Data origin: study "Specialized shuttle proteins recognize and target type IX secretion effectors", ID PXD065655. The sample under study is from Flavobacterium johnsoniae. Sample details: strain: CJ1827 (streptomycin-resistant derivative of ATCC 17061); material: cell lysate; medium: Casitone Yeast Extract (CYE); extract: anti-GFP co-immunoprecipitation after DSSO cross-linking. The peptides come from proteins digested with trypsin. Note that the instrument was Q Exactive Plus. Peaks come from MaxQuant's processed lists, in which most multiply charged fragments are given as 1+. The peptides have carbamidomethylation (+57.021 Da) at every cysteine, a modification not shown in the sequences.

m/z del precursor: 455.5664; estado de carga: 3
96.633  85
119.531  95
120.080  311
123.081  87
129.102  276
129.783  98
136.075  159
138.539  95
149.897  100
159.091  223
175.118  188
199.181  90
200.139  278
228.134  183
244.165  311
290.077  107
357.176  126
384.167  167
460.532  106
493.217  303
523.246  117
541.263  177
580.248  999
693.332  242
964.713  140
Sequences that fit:
* NLETTILSSCAR 99%
Mods: only the fixed ones
Precursor mass error: +0.6 ppm
Explained intensity: 49%
Bonds covered: 6 of 11
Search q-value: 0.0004
From protein: DUF4861 domain-containing protein (Fjoh_3122, A5FF84)
Location: 256-267
Observed mass: 1363.677 Da
Order taken from the database: N1-L2, T4-I6, S9-A11
What each peak is:
580.248	y5
493.217	y4
200.139	a2
693.332	y6
175.118	y1
228.134	b2
541.263	b5-H2O
357.176	b3